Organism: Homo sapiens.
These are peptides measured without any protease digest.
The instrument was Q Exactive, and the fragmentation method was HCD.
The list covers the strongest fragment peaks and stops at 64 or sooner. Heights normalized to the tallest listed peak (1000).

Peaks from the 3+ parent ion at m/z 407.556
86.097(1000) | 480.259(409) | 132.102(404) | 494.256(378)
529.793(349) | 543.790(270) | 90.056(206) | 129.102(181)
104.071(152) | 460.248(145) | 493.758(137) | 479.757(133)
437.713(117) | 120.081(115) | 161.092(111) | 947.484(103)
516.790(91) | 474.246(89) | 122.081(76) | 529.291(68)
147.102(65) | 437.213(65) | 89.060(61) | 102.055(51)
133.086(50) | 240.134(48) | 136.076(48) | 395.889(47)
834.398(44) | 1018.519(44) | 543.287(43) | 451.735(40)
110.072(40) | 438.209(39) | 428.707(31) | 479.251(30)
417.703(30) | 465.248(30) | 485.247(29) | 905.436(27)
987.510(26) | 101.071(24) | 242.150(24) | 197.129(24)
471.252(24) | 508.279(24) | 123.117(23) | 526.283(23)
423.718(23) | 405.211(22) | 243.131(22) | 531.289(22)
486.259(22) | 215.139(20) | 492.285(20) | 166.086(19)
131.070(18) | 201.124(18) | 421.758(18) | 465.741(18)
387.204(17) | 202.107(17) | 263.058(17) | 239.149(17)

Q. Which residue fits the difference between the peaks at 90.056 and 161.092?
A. With a residue mass of 71.037, alanine (A) matches the gap of 71.036.

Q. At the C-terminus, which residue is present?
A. A, alanine.

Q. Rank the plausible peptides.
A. KEFKGDEILAA (prob. 99%)

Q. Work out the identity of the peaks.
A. 86.097 is immonium L/I; 90.056 is y1; 120.081 is immonium F; 161.092 is y2; 947.484 is b8; 474.246 is b8²⁺; 102.055 is immonium E; 240.134 is b2-H2O; 834.398 is b7; 417.703 is b7²⁺; 405.211 is b3; 387.204 is b3-H2O

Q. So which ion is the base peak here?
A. The ion immonium L/I gives the peak at m/z 86.097; it corresponds to the immonium ion of leucine or isoleucine.

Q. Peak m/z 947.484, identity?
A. The ion at m/z 947.484 is b8, corresponding to the first 8 residues (KEFKGDEI), charge 1+.